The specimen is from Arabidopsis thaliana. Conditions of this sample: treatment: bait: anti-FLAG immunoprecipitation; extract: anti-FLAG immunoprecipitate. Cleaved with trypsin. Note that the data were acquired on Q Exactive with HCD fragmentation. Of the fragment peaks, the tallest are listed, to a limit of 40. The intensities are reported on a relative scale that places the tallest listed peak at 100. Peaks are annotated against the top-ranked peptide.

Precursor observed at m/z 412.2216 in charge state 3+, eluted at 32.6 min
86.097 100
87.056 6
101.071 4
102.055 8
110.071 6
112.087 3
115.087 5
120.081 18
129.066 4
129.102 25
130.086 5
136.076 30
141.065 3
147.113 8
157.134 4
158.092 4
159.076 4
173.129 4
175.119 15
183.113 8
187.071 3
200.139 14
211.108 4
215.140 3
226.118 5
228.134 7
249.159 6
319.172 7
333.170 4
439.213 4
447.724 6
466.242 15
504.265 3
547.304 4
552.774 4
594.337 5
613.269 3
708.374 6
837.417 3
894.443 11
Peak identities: 86.097 = imm L/I, 120.081 = imm F, 466.242 = y(4), 175.119 = y(1), 200.139 = a(2), 894.443 = y(8), 102.055 = imm E, 228.134 = b(2), 319.172 = y(3), 708.374 = y(6), 447.724 = y(8)(2+), 87.056 = imm N, 594.337 = y(5), 211.108 = b(2)-NH3, 158.092 = y(1)-NH3, 439.213 = y(8)-NH3(2+), 552.774 = y(10)-NH3(2+), 159.076 = internal-GE-CO, 187.071 = internal-GE, 504.265 = y(9)(2+), 837.417 = y(7), 112.087 = imm R-NH3
Top hit: INLGENKFSGR
Posterior probability: 99%
Chemical formula: C53H87N17O17
Precursor error: -2.9 ppm
Measured neutral mass: 1233.643 Da
Order taken from the database: I1-N2, S9-G10